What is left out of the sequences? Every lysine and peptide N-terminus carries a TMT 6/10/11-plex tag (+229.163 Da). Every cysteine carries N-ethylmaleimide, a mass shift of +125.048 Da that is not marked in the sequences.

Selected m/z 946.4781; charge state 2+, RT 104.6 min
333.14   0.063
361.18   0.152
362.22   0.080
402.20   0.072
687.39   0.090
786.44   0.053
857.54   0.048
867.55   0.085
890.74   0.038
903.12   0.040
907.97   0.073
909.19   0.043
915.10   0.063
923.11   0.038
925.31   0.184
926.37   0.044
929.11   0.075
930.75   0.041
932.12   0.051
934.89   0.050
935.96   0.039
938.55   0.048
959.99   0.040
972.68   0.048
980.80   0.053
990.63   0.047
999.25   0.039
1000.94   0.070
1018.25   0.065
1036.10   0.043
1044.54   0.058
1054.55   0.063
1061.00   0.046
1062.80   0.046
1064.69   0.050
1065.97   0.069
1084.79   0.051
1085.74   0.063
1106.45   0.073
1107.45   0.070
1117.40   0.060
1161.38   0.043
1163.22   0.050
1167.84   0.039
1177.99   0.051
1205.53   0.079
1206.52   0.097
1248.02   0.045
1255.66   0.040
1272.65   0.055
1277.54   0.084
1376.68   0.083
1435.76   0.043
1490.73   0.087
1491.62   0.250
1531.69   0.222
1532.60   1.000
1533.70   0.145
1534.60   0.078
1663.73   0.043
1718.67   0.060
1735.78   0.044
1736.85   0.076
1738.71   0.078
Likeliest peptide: MPYCWAVAVDNLR
Est. probability: 0.90
Precursor error: +4.9 ppm | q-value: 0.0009 | Protein: NAD kinase 2, mitochondrial (Nadk2, Q8C5H8) | Organism: Mus musculus | Neutral mass: 1890.942 Da | Residues the ladder does not order: P2-W5, A8-D10, N11-R13
Marked peaks: 1531.69 [y12], 361.18 [b1], 687.39 [y6], 1490.73 [b10], 1205.53 [b7], 1106.45 [b6], 402.20 [y3], 333.14 [a1], 786.44 [y7], 857.54 [y8]

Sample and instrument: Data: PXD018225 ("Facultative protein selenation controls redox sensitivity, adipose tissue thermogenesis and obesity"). The sample derives from Mus musculus. The proteins were cleaved with trypsin. Acquisition details: instrument LTQ Orbitrap Velos, fragmentation CID. Fragments were measured at unit resolution, so match them within 0.5 m/z.